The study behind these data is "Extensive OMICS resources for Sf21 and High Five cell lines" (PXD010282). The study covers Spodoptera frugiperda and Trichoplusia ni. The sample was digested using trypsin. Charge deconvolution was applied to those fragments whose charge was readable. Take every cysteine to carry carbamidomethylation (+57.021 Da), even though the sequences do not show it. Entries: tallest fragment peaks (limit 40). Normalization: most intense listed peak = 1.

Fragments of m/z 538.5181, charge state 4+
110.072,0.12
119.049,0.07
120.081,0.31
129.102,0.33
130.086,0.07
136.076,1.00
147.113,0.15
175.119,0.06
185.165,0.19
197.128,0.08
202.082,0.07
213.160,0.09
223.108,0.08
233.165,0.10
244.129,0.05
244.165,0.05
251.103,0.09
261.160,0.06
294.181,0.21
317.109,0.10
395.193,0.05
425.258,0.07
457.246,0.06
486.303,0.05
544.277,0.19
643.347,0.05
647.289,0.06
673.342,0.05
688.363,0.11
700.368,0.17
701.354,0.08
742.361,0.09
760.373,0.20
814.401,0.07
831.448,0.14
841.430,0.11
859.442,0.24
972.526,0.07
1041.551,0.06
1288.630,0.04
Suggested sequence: IVAHHDSVISNDYGVSYFK [99%]
Mods: none
Matched intensity: 83%
Neutral mass: 2150.043 Da
Termini: one end was not made by the enzyme
Residues the ladder does not order: I1-V2, A3-D6, S10-D12
Peak labels: 110.07 Imm-H | 120.08 Imm-F | 129.10 y1-H2O | 130.09 y1-NH3 | 136.08 Imm-Y | 147.11 y1 | 185.17 a2 | 202.08 int. SN | 213.16 b2 | 223.11 int. SY-CO | 244.13 int. GVS | 251.10 int. SY | 294.18 y2 | 317.11 int. SND | 457.25 y3 | 544.28 y4 | 643.35 y5 | 673.34 b6 | 700.37 y6 | 742.36 b7-H2O | 760.37 b7 | 831.45 a8 | 841.43 b8-H2O | 859.44 b8 | 972.53 b9 | 1041.55 b10-H2O | 1288.63 b12